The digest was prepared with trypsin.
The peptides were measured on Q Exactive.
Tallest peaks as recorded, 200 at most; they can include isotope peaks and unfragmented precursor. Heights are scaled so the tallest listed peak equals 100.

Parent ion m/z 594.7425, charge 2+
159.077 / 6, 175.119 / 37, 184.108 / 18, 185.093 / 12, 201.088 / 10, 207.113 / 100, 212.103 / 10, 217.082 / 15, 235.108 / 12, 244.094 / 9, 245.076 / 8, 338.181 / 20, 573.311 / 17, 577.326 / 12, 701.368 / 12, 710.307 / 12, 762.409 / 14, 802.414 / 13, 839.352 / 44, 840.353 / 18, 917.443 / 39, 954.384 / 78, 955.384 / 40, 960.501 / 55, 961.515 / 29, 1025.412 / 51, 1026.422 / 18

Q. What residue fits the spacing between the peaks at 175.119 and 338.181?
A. A residue mass of 163.063, that of tyrosine (Y), matches the observed gap of 163.062.

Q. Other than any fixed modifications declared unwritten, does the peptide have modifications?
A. No modifications to list.

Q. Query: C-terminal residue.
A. Arginine [R].

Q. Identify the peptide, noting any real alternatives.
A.
* YADEENEYR - 0.99

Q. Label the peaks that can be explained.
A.
175.119  y1+
207.113  a2+
217.082  int DE-CO
235.108  b2+
244.094  int EN
245.076  int DE
338.181  y2+
710.307  y5+
839.352  y6+
840.353  y6+ 13C
954.384  y7+
955.384  y7+ 13C
1025.412  y8+
1026.422  y8+ 13C

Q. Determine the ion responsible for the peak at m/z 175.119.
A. m/z 175.119 is labelled y1+, which refers to the last residue (R), charge 1+.

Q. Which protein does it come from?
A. Cyclin-dependent kinases regulatory subunit (cdk1, B8CCG9, Thalassiosira pseudonana), residues 12 to 20.

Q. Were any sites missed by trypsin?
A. None were missed.